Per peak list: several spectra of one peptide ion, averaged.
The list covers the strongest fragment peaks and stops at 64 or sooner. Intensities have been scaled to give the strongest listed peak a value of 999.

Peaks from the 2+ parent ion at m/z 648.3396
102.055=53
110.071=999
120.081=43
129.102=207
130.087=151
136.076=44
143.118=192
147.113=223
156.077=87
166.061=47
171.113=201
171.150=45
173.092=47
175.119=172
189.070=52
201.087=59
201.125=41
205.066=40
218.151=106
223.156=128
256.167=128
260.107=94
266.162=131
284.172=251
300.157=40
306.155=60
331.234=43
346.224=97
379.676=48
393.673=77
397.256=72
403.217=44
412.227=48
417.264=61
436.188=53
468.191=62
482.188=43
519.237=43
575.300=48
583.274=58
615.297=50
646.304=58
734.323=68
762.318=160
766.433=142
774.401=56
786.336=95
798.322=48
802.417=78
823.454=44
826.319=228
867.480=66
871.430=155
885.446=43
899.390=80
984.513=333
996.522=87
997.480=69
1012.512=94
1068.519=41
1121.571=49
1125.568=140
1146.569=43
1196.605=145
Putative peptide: VAEETPHLIHK plus a sodium ion in place of a proton (+21.982 Da), site not determined, near certain
Protein match: Succinate--CoA ligase [ADP-forming] subunit beta (sucC, P0A836)
Organism: Escherichia coli
Peaks accounted for: 102.06 -> imm. E | 110.07 -> imm. H | 129.10 -> y1-H2O | 130.09 -> y1-NH3 | 143.12 -> a2 | 147.11 -> y1 | 171.11 -> b2 | 173.09 -> internal AE-CO | 201.09 -> internal AE | 266.16 -> y2-H2O | 284.17 -> y2 | 300.16 -> b3 | 393.67 -> b7(2+) | 397.26 -> y3 | 786.34 -> b7 | 984.51 -> a9 | 996.52 -> y8 | 1012.51 -> b9 | 1125.57 -> y9 | 1196.61 -> y10

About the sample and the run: In terms of species, the sample is from Escherichia coli. Dissociation method: HCD.